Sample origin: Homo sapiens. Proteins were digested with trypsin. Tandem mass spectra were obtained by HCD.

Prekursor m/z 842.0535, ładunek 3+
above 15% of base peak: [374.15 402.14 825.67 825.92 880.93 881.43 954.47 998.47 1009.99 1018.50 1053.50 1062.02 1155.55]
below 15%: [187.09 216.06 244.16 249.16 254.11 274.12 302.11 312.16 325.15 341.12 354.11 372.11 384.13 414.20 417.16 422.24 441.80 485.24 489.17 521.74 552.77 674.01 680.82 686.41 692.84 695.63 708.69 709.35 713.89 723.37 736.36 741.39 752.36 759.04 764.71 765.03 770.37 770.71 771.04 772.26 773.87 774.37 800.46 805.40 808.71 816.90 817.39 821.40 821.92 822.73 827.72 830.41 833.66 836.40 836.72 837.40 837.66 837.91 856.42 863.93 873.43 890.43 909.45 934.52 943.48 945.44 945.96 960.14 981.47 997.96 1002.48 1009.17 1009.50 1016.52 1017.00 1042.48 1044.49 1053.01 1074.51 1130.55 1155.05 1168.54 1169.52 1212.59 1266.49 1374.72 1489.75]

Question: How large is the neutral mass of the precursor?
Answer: (m/z − 1.00728) × 3 = 2523.139 Da.

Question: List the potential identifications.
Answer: [Carbamyl]-GDWSQFTLWQQGRRNENAC[Carbamidomethyl]K
Conf.: secure, 99%

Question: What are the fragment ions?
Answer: 1062.02 is y(17)(2+), 954.47 is y(15)(2+), 1018.50 is y(16)(2+), 881.43 is y(14)(2+) iso1, 1053.50 is y(17)-17(2+), 374.15 is a(3), 880.93 is y(14)(2+), 402.14 is b(3), 1009.99 is y(16)-17(2+), 1155.55 is y(18)(2+) iso1, 770.71 is y(18)(3+) iso1, 830.41 is y(13)(2+), 773.87 is y(12)(2+), 274.12 is WS internal, 489.17 is b(4), 945.96 is y(15)-17(2+), 821.40 is y(13)-18(2+), 1053.01 is y(17)-18(2+), 1009.50 is y(16)-18(2+), 1155.05 is y(18)(2+), 770.37 is y(18)(3+), 302.11 is DW internal, 808.71 is y(19)(3+), 384.13 is b(3)-18, 216.06 is b(2), 680.82 is y(11)(2+), 552.77 is y(9)(2+)